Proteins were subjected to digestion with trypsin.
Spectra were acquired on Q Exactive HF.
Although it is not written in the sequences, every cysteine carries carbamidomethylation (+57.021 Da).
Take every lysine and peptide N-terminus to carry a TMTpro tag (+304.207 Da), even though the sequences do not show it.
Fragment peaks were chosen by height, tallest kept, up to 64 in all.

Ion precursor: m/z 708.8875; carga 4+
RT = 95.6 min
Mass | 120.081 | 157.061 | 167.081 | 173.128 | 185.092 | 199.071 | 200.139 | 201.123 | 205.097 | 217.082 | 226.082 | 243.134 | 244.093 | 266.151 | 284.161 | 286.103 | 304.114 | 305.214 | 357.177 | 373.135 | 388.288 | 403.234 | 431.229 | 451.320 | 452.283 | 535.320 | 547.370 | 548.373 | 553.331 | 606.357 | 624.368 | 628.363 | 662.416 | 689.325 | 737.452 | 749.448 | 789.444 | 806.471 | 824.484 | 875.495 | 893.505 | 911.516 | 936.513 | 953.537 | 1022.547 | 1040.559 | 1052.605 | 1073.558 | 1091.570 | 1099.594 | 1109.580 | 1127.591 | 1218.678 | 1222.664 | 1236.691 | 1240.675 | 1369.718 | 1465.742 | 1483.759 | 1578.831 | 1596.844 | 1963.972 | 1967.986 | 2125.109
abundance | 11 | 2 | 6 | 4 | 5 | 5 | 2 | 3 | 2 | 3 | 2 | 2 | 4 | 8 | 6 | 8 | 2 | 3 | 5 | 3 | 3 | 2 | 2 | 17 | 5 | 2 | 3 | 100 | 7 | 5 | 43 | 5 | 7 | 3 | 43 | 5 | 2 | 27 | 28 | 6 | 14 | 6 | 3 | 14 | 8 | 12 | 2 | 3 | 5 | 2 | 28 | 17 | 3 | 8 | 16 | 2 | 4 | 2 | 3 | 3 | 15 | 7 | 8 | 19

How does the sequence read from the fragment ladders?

The 4+ precursor at m/z 708.8875 corresponds to a neutral mass of 2831.521 Da.

The y ladder begins at 19.018 (water plus a proton) and is read from the C-terminus:
y1 451.320: +432.302 = K(+304.21)
y2 548.373: +97.053 = P
y3 662.416: +114.043 = N
y4 749.448: +87.032 = S
y5 806.471: +57.023 = G
y6 953.537: +147.066 = F
y7 1052.605: +99.068 = V
y9 1236.691: +184.086 = possibly P + S (order not shown)
From the last y ion to the whole peptide (MH+): 1595.84 = unidentified residues

Starting from a proton (1.007), the b series reads from the N-terminus:
b1 452.283: +451.276 = F with the terminal +304.21
b2 553.331: +101.048 = T
b3 624.368: +71.037 = A
b4 737.452: +113.084 = L/I
b5 824.484: +87.032 = S
b6 911.516: +87.032 = S
b7 1040.559: +129.043 = E
b8 1127.591: +87.032 = S
b9 1240.675: +113.084 = L/I
b10 1369.718: +129.043 = E
b11 1483.759: +114.041 = N
b12 1596.844: +113.085 = L/I

Partial sequence: FTALSSESLENL<gap 184.086>VFGSNPK. I and L are not distinguished.

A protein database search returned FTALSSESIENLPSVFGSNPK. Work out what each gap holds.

184.086 = PS (calculated 184.085)
The peptide's calculated mass is 2831.520 Da.

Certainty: almost certain, 99%
Annotated peaks: 120.081 -> imm(F); 167.081 -> int. PS-H2O; 173.128 -> int. LS-CO; 185.092 -> int. PS; 199.071 -> int. SE-H2O; 201.123 -> int. LS; 205.097 -> int. FG; 217.082 -> int. SE; 226.082 -> int. EN-H2O; 243.134 -> int. IE; 244.093 -> int. EN; 266.151 -> int. PSV-H2O; 284.161 -> int. PSV; 286.103 -> int. SSE-H2O; 304.114 -> int. SSE; 305.214 -> tag ion; 357.177 -> int. IEN; 431.229 -> int. PSVF; 451.320 -> y1; 452.283 -> b1; 535.320 -> b2-H2O; 548.373 -> y2; 553.331 -> b2; 606.357 -> b3-H2O; 624.368 -> b3; 662.416 -> y3; 737.452 -> b4; 749.448 -> y4; 789.444 -> y5-NH3; 806.471 -> y5; 824.484 -> b5; 893.505 -> b6-H2O; 911.516 -> b6; 936.513 -> y6-NH3; 953.537 -> y6; 1022.547 -> b7-H2O; 1040.559 -> b7; 1052.605 -> y7; 1099.594 -> a8; 1109.580 -> b8-H2O; 1127.591 -> b8; 1218.678 -> y9-H2O; 1222.664 -> b9-H2O; 1236.691 -> y9; 1240.675 -> b9; 1369.718 -> b10; 1465.742 -> b11-H2O; 1483.759 -> b11; 1578.831 -> b12-H2O; 1596.844 -> b12